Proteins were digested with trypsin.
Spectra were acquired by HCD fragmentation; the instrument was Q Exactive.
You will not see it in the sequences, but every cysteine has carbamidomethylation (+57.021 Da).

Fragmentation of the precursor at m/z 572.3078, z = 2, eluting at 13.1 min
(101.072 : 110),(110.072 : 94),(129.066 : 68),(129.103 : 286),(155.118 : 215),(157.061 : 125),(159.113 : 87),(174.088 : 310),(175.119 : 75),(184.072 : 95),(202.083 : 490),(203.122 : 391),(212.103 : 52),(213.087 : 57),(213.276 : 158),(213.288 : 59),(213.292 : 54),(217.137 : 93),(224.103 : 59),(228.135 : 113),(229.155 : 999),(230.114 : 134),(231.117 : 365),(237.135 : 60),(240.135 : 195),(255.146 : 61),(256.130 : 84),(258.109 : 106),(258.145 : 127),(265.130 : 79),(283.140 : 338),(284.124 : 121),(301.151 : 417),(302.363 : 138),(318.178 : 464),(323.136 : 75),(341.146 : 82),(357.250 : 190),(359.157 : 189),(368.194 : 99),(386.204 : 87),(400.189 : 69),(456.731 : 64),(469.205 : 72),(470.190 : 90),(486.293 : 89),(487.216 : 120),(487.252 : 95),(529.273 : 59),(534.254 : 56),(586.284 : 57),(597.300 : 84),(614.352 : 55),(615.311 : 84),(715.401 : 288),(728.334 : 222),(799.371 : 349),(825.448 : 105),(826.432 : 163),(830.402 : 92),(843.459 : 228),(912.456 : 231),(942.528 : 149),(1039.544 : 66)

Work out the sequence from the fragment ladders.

With m/z 572.3078 and charge 2+, the precursor has a neutral mass of 1142.601 Da.

y ions read from the C-terminal end; the starting point is water plus a proton (19.018):
y2 229.155: +210.137 = a gap that could be L/I + P
y3 357.250: +128.095 = K
y4 486.293: +129.043 = E
y5 614.352: +128.059 = Q
y6 715.401: +101.049 = T
y7 843.459: +128.058 = Q
y8 942.528: +99.069 = V
Final y -> MH+: 201.08 = a gap that could be N + S

Reading the b ions from the N-terminus, with a proton (1.007) as the start:
b2 202.083: +201.076 = a gap that could be N + S
b3 301.151: +99.068 = V

Result: (201.076 Da)VQTQEK(210.137 Da), incomplete where a mass is shown.

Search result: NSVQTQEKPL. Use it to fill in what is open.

201.076 Da is NS, whose residues add up to 201.075.
210.137 Da is PL, whose residues add up to 210.137.
Whole peptide: calculated 1142.593 Da, measured 1142.601.

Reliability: 0.99
Identified fragments:
229.16  y2
357.25  y3
486.29  y4
614.35  y5
715.40  y6
843.46  y7
942.53  y8
202.08  b2
301.15  b3
825.45  y7-H2O
826.43  y7-NH3
184.07  b2-H2O
283.14  b3-H2O
284.12  b3-NH3
174.09  a2
341.15  int(TQE-H2O)
359.16  int(TQE)
368.19  int(QEK-H2O)
386.20  int(QEK)
487.22  int(QTQE)
487.25  int(TQEK)
101.07  Q immonium